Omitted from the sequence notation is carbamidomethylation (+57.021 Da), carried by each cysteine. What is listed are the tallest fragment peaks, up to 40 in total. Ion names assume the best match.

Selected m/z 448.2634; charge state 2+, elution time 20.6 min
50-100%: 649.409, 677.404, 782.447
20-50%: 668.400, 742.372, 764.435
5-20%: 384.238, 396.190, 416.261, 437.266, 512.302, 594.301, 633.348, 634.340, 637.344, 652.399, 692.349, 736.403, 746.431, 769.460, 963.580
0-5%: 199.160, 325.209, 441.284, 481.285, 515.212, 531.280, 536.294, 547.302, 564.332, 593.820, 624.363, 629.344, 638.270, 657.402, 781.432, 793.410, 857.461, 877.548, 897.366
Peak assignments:
512.302,y5
668.400,y6 +R
782.447,y7 +N
481.285,b4
677.404,b6 +PV
764.435,b7 +S
746.431,b7-H2O
649.409,a6
Sequence: INRPPVSL
Confidence: 0.99
Runners-up: n/a
Theoretical neutral mass: 894.5287 Da | Bonds covered: 6 of 7 | Protein's organism: Periconia digitata | Precursor neutral mass: 894.512 Da | Residues the ladder does not order: P5-V6

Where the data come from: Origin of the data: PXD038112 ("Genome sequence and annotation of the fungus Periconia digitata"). The analysed material came from Periconia digitata. Mycelium ground in liquid nitrogen, sequential Tris/NaCl/urea/guanidine extraction, reduction, alkylation, trypsin digestion, C18 cleanup; nanoUHPLC timsTOF Pro PASEF DDA, Aurora C18 column, 57 min gradient. Experimental condition: strain: Y3 (CNCM I-4278); material: mycelium. The sample was digested using trypsin. Recorded on timsTOF Pro.